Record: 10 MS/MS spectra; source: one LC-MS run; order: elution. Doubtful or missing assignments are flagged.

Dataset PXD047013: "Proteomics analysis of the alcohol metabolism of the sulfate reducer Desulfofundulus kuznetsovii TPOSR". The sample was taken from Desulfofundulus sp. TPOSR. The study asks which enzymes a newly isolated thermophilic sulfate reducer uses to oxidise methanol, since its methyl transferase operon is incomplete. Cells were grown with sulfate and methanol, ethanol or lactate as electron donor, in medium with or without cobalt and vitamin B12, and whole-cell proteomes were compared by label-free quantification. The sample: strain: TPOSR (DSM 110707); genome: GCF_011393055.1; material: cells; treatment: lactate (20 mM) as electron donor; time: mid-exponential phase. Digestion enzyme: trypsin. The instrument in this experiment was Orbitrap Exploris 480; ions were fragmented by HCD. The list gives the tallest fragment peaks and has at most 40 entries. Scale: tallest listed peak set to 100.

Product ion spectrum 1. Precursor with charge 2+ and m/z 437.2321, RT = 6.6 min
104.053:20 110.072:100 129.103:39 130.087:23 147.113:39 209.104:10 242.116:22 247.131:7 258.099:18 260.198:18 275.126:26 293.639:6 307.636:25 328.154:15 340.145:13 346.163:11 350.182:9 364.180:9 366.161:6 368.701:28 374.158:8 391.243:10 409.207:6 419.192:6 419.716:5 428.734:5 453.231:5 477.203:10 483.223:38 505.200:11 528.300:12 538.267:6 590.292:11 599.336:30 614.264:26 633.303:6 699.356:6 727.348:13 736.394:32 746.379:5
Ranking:
* HHAHMLK (confidence 0.99)
Modifications: none; Theoretical neutral mass: 872.4439 Da; Mass error: +6.5 ppm; Intensity explained: 85%
Peak assignments:
ion	m/z
immonium M	104.053
immonium H	110.072
y1-H2O	129.103
y1-NH3	130.087
y1	147.113
int. HA	209.104
b4²⁺	242.116
a2	247.131
y2	260.198
b2	275.126
b5²⁺	307.636
b3-H2O	328.154
int. AHM	340.145
b3	346.163
b6²⁺	364.180
y6²⁺	368.701
y3	391.243
int. AHML	453.231
int. HAHM	477.203
b4	483.223
y4	528.300
y5	599.336
b5	614.264
a6	699.356
b6	727.348
y6	736.394

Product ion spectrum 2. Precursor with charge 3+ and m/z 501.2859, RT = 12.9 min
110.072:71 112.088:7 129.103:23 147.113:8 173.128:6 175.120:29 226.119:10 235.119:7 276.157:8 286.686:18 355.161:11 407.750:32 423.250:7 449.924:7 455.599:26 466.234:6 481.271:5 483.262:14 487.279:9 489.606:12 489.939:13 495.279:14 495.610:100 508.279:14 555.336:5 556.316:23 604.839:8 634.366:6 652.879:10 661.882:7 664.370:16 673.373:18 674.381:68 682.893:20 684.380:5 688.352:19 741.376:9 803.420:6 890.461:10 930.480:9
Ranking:
* HPRELPAAVERAR (confidence 0.90)
Modifications: none; Theoretical neutral mass: 1500.8273 Da; Mass error: +5.7 ppm; Intensity explained: 57%
Peak assignments:
ion	m/z
immonium H	110.072
immonium R-NH3	112.088
y1	175.120
b2	235.119
y11³⁺	423.250
y12³⁺	455.599
p-H2O³⁺	495.279
p-NH3³⁺	495.610
y10²⁺	556.316
y11²⁺	634.366
b12²⁺	664.370
y12-NH3²⁺	674.381
y12²⁺	682.893
y6-NH3	684.380

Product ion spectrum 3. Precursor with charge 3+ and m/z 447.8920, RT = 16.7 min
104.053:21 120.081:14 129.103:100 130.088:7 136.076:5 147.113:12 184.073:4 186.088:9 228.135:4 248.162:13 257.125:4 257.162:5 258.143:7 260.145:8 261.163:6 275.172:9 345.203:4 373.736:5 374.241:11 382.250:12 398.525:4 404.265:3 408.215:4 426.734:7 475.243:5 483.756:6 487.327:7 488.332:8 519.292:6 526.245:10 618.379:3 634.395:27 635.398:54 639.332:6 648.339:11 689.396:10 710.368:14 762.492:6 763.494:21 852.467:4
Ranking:
* NNFNYGLDKTR (confidence 0.90)
Modifications: none; Theoretical neutral mass: 1340.6473 Da; Mass error: +5.1 ppm; Intensity explained: 15%
Peak assignments:
ion	m/z
immonium F	120.081
immonium Y	136.076
y4²⁺	260.145
y6²⁺	345.203
y3	404.265
y7²⁺	426.734
y8-NH3²⁺	475.243
y8²⁺	483.756
y4	519.292
y6	689.396
y7	852.467
Likely interfering peptide: MKFLVQK, charge 2, m/z 447.27; its peaks: y1 147.113, y2 275.172, y3 374.241, y4 487.327, y5 634.395, y6 762.492

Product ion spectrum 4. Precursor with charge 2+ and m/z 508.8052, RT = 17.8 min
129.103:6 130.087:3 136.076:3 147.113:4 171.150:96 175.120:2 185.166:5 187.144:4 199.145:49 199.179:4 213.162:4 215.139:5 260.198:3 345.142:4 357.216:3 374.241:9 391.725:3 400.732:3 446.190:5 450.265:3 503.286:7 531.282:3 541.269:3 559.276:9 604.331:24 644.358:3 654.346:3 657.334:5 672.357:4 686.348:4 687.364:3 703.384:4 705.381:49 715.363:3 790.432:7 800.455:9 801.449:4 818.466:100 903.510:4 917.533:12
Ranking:
* VVLTTENIK (confidence 0.99)
Modifications: none; Theoretical neutral mass: 1015.5914 Da; Mass error: +4.4 ppm; Intensity explained: 86%
Peak assignments:
ion	m/z
y1-H2O	129.103
y1-NH3	130.087
y1	147.113
a2	171.150
int. VL-CO	185.166
int. LT-CO	187.144
b2	199.145
int. VL	213.162
int. LT	215.139
y2	260.198
int. TEN	345.142
y3-NH3	357.216
y3	374.241
y7-H2O²⁺	400.732
int. TTEN	446.190
y8-H2O²⁺	450.265
y4	503.286
y5	604.331
y6-H2O	687.364
y6	705.381
y7-H2O	800.455
y7	818.466
y8	917.533

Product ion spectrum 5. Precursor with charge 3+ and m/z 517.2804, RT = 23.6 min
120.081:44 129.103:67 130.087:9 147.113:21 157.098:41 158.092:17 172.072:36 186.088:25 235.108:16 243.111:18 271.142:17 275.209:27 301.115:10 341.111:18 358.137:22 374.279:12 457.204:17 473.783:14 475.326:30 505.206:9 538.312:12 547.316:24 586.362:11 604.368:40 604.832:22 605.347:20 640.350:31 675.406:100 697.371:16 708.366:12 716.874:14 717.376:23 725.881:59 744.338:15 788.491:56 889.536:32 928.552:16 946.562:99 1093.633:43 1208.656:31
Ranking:
* VGNADFGTLAETVKK (confidence 0.99)
Modifications: none; Theoretical neutral mass: 1548.8148 Da; Mass error: +3.0 ppm; Intensity explained: 93%
Peak assignments:
ion	m/z
immonium F	120.081
a2	129.103
y1-NH3	130.087
y1	147.113
b2	157.098
int. NA-CO	158.092
int. GN	172.072
int. NA	186.088
int. GNA	243.111
b3	271.142
y2	275.209
int. NAD	301.115
int. GNAD	358.137
y3	374.279
b5	457.204
y9²⁺	473.783
y4	475.326
y10-H2O²⁺	538.312
y10²⁺	547.316
y5-H2O	586.362
y5	604.368
y11²⁺	604.832
y12²⁺	640.350
y6	675.406
y13²⁺	697.371
y14-H2O²⁺	716.874
y14-NH3²⁺	717.376
y14²⁺	725.881
b8-H2O	744.338
y7	788.491
y8	889.536
y9-H2O	928.552
y9	946.562
y10	1093.633
y11	1208.656

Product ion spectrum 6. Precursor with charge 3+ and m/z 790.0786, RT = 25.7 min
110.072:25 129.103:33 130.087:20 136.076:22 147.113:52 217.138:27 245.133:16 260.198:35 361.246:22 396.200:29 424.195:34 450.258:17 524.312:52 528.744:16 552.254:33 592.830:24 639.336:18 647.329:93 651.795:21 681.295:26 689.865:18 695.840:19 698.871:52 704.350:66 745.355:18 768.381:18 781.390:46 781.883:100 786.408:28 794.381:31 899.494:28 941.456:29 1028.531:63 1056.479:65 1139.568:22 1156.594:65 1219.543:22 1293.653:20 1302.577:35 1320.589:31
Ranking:
* MILEAIGEDPDREGLRETPAR (confidence 0.90)
Modifications: none; Theoretical neutral mass: 2367.1853 Da; Mass error: +12.1 ppm; Intensity explained: 11%
Peak assignments:
ion	m/z
a2	217.138
b2	245.133
y8²⁺	450.258
y10²⁺	592.830
y12-H2O²⁺	689.865
y12²⁺	698.871

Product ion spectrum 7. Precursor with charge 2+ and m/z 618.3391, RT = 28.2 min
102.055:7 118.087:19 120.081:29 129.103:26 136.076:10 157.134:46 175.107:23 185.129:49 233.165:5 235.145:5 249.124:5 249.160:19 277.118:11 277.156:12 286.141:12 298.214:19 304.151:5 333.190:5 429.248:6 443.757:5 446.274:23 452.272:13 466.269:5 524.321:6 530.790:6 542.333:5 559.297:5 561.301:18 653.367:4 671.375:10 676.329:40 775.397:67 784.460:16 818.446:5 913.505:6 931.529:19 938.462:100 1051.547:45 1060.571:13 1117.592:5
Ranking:
* AIIYVDDLGTR (confidence 0.99)
Modifications: none; Theoretical neutral mass: 1234.6558 Da; Mass error: +6.4 ppm; Intensity explained: 65%
Peak assignments:
ion	m/z
immonium Y	136.076
a2	157.134
b2	185.129
int. IY-CO	249.160
int. IY	277.156
int. DLG	286.141
b3	298.214
y3	333.190
y4-NH3	429.248
y4	446.274
b5-H2O	542.333
y5	561.301
y6	676.329
y7	775.397
y8	938.462
y9	1051.547
Likely interfering peptide: KGDKIELFEGV, charge 2, m/z 617.84; its peaks: y1 118.087, y2 175.107, y3 304.151, b6 671.375, b7 784.460, b8 931.529, b9 1060.571, b10 1117.592

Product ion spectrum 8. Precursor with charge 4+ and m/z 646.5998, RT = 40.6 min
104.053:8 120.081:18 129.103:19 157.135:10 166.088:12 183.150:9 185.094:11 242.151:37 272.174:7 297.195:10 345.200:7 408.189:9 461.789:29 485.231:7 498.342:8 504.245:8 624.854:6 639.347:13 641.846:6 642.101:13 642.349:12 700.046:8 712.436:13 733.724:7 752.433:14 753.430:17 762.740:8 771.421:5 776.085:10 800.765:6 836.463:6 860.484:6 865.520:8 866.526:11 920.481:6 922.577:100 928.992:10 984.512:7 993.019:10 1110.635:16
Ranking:
* SPLSTLQDAEVERVLAELKGGNEK (confidence 0.90)
Modifications: none; Theoretical neutral mass: 2582.3552 Da; Mass error: +5.8 ppm; Intensity explained: 23%
Peak assignments:
ion	m/z
y1-H2O	129.103
b2	185.094
y5	504.245
p-H2O⁴⁺	642.101
p-NH3⁴⁺	642.349
y19³⁺	700.046
y20³⁺	733.724
y21³⁺	762.740
y17-NH3²⁺	920.481
y17²⁺	928.992
y18-NH3²⁺	984.512
y18²⁺	993.019

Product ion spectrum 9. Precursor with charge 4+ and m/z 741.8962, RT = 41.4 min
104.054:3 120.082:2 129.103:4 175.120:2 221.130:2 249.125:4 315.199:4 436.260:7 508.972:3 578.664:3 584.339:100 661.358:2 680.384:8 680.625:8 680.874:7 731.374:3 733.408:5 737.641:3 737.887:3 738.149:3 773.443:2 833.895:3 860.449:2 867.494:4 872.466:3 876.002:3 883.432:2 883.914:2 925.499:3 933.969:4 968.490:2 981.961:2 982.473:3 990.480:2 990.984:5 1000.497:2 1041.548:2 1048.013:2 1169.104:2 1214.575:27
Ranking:
* MDMNRPLAAVDPEIARAIELELGRQR (confidence 0.60)
* another sequence or form (confidence 0.40)
Peak assignments:
ion	m/z
immonium M	104.054
y1	175.120
y5²⁺	315.199
y7²⁺	436.260
y13³⁺	508.972
y15³⁺	584.339
y24⁴⁺	680.384
p-NH3⁴⁺	737.641
p-NH3⁴⁺+i	737.887
y15-NH3²⁺	867.494
y15²⁺	876.002
b9-H2O	982.473
b11	1214.575

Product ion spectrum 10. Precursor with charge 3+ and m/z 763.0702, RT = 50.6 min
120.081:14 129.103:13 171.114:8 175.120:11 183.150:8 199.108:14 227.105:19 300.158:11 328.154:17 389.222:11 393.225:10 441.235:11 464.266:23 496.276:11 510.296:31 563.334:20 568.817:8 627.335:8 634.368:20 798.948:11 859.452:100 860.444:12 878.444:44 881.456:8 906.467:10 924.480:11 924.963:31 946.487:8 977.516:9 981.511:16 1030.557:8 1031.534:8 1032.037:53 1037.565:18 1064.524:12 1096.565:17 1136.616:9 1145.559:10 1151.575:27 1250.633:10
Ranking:
* IGEPIPESTIVSSVDEAVAFAR (confidence 0.99)
Modifications: none; Theoretical neutral mass: 2286.1743 Da; Mass error: +6.3 ppm; Intensity explained: 52%
Peak assignments:
ion	m/z
immonium F	120.081
b2	171.114
y1	175.120
int. EP-CO	199.108
int. EP	227.105
b3	300.158
int. AVAF	389.222
y3	393.225
y4	464.266
b5	510.296
y5	563.334
int. PESTIV	627.335
y6	634.368
y8-H2O	860.444
y8	878.444
b9-H2O	906.467
b9	924.480
y9	977.516
b10	1037.565
y10	1064.524
b11	1136.616
y11	1151.575
y12	1250.633